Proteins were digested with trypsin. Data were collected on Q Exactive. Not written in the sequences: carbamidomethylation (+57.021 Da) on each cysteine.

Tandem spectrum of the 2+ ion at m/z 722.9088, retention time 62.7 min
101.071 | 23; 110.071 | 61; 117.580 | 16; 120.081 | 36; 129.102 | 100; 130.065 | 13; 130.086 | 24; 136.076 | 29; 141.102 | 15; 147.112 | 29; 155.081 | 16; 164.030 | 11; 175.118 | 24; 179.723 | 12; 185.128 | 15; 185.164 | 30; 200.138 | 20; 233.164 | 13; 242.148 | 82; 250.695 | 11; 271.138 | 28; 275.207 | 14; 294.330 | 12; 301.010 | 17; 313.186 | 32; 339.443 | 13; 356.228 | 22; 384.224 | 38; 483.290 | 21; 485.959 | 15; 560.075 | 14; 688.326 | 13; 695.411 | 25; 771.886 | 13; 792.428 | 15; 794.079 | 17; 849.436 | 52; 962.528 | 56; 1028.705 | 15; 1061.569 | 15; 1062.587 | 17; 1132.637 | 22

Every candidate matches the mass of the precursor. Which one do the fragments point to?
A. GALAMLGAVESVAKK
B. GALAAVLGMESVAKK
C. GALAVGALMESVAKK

The answer is GALAAVLGMESVAKK, option B. Tally of matched b and y ions: 5 for A, 10 for B and 6 for C.

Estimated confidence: almost certain, 99%
Peak assignments: 147.112 (y1) | 275.207 (y2) | 792.428 (y7) | 849.436 (y8) | 962.528 (y9) | 1132.637 (y11) | 242.148 (b3) | 313.186 (b4) | 384.224 (b5) | 483.290 (b6) | 129.102 (y1-H2O) | 130.086 (y1-NH3) | 101.071 (a2) | 356.228 (a5)